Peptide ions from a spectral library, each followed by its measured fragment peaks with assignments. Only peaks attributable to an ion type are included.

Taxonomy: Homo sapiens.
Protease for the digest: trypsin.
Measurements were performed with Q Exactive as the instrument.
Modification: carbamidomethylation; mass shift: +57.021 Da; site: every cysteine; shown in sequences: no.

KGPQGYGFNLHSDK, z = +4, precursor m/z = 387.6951
147.112|20 (y1)
186.122|10 (b2)
226.117|7 (b5-NH3(2+))
349.171|43 (y3)
450.713|10 (y8-NH3(2+))
451.227|52 (b5-NH3)
468.252|30 (b5)
486.229|53 (y4)
599.311|34 (y5)
696.327|13 (y6-NH3)
713.355|96 (y6)
860.420|34 (y7)
917.443|100 (y8)
Assignment confidence: very high, 99%

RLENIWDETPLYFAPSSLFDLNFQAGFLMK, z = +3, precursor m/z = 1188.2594
183.149|9 (internal PL-CO)
211.144|6 (internal PL)
278.153|7 (y2)
374.210|7 (y3-NH3)
391.236|5 (y3)
595.321|9 (y5)
626.358|6 (b5)
647.301|14 (internal PSSLFD)
666.361|17 (y6)
757.370|4 (b12-NH3(2+))
765.885|8 (b12(2+))
794.420|11 (y7)
812.436|5 (b6)
927.468|13 (b7)
941.485|21 (y8)
943.473|4 (y17(2+))
1055.535|18 (y9)
1056.519|33 (b8)
1139.550|14 (b9-H2O)
1157.554|45 (b9)
1168.608|11 (y10)
1236.598|9 (b10-H2O)
1283.641|21 (y11)
1367.691|56 (b11)
1430.717|23 (y12)
1530.751|20 (b12)
1543.796|10 (y13)
1630.823|11 (y14)
1677.814|12 (b13)
1748.859|90 (b14)
1797.889|8 (y16-NH3)
1814.906|100 (y16)
Assignment confidence: very high, 99%

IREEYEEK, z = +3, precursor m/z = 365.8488
147.112|45 (y1)
253.165|33 (b2-NH3)
258.143|45 (y2-H2O)
270.193|18 (b2)
276.154|27 (y2)
387.188|85 (y3-H2O)
399.235|21 (b3)
405.197|16 (y3)
415.191|13 (internal REE)
500.283|30 (a4)
510.267|11 (b4-H2O)
528.277|100 (b4)
568.259|24 (y4)
679.294|10 (y5-H2O)
691.333|11 (b5)
808.336|7 (y6-H2O)
964.431|28 (y7-H2O)
982.442|57 (y7)
Assignment confidence: very high, 99%

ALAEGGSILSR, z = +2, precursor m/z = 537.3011
157.133|57 (a2)
175.119|8 (y1)
185.128|56 (b2)
256.165|8 (b3)
262.151|4 (y2)
314.171|14 (internal LAE)
375.234|6 (y3)
385.207|6 (b4)
632.371|9 (y6)
689.395|72 (y7)
800.422|6 (y8-H2O)
818.436|35 (y8)
889.472|100 (y9)
Assignment confidence: very high, 99%

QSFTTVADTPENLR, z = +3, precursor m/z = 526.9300
173.128|11 (internal TV-CO)
175.118|6 (y1)
185.091|1 (internal TT-H2O)
187.071|4 (internal AD)
189.087|1 (internal DT-CO)
199.071|1 (b2-NH3)
199.107|2 (internal TP)
201.123|8 (internal TV)
203.102|3 (internal TT)
217.081|1 (internal DT)
228.133|3 (internal NL)
235.107|2 (internal SF)
249.122|9 (internal FT)
288.203|2 (y2)
356.192|1 (y6-H2O(2+))
365.196|2 (y6(2+))
402.244|7 (y3)
464.212|1 (b4)
531.289|12 (y4)
547.248|13 (b5-H2O)
611.313|2 (y5-NH3)
628.340|100 (y5)
646.310|7 (b6-H2O)
664.326|2 (b6)
729.387|13 (y6)
826.402|14 (y7-H2O)
832.381|2 (b8-H2O)
844.417|15 (y7)
897.444|7 (y8-H2O)
898.431|5 (y8-NH3)
915.448|12 (y8)
Assignment confidence: very high, 99%